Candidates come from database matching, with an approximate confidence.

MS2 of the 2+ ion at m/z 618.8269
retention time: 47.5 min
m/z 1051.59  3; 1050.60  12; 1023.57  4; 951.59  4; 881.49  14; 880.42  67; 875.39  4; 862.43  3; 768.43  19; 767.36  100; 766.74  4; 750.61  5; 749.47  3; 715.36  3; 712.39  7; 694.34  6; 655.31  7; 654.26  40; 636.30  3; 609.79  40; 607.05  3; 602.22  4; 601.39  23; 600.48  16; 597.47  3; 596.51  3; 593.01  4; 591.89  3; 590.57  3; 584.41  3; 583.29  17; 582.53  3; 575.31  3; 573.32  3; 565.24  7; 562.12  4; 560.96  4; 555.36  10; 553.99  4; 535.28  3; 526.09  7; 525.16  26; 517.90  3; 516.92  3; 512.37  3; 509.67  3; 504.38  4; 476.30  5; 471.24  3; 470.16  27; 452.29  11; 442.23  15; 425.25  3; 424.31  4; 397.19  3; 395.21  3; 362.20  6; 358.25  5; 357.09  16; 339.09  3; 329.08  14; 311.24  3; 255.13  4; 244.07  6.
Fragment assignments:
362.20  y3+
525.16  y4+
654.26  y5+
767.36  y6+
880.42  y7+
1050.60  y9+
244.07  b3+
357.09  b4+
470.16  b5+
583.29  b6+
712.39  b7+
875.39  b8+
636.30  y5-H2O+
862.43  y7-H2O+
339.09  b4-H2O+
452.29  b5-H2O+
565.24  b6-H2O+
694.34  b7-H2O+
329.08  a4+
442.23  a5+
555.36  a6+
609.79  prec-H2O++
358.25  b4+ iso1
471.24  b5+ iso1
526.09  y4+ iso1
584.41  b6+ iso1
655.31  y5+ iso1
768.43  y6+ iso1
881.49  y7+ iso1
1051.59  y9+ iso1
Call: GEGLILEYNTK
Probability: 0.99
Next best: nothing close
Modified residues: none | Chemical formula: C55H89N13O19 | Monoisotopic mass: 1235.6398 Da | Mass error: -0.4 ppm | Bonds covered: 7 of 10 | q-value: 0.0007 | Order not shown by the fragments: G1-E2, N9-K11

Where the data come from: Digested with trypsin. Spectra from LTQ Orbitrap Velos, fragmentation method CID. Fragment tolerance: 0.5 m/z.